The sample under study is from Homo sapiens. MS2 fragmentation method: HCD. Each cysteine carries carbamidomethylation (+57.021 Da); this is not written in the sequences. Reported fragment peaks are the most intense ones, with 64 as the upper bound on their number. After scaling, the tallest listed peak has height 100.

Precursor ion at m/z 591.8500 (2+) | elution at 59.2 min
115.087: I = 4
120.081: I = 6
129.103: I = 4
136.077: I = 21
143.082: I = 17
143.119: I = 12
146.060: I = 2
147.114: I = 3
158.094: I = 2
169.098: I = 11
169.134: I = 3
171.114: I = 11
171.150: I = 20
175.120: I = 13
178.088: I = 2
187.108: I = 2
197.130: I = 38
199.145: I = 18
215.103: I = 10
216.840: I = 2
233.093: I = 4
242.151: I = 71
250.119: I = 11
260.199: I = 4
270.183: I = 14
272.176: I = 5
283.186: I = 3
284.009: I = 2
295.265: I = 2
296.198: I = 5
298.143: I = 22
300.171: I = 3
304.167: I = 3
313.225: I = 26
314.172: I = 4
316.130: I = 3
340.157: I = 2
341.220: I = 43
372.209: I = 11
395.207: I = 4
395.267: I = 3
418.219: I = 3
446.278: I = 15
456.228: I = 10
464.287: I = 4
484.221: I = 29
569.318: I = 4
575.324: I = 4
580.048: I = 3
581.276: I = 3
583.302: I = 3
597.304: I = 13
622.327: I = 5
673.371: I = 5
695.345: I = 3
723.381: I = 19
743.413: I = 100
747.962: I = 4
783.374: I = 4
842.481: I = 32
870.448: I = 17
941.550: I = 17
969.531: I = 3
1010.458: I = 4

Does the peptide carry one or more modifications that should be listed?
No, none.

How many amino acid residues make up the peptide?
Residues: 11.

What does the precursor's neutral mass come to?
Applying (m/z − 1.00728) × 2 yields 1181.685 Da.

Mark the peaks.
743.413 y6
242.151 b3
341.220 b4
197.130 internal VP
842.481 y7
484.221 internal PAEW
313.225 a4
298.143 internal PAE
171.150 internal VV-28
199.145 internal VV
941.550 y8
143.082 b2
446.278 y3
270.183 internal AVV
597.304 internal PAEWI
143.119 internal AV-28
171.114 internal AV
169.098 internal PA
372.209 y6^2
296.198 internal VVP
272.176 internal WI-28
575.324 y4
115.087 a2
129.103 y1-18
260.199 y2
395.267 internal VVVP
147.114 y1
169.134 internal VP-28
316.130 internal EW
300.171 internal WI

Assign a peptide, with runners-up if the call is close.
AAVVVPAEWIK
Match probability: 99%

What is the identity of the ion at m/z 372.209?
m/z 372.209 is identified as y6^2, representing the last 6 residues (PAEWIK), charge 2+.

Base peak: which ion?
m/z: 743.413 | Ion: y6 | Description: the last 6 residues (PAEWIK), charge 1+

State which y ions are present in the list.
y1, y2, y3, y4, y6, y7 and y8.

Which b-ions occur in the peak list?
b2, b3 and b4.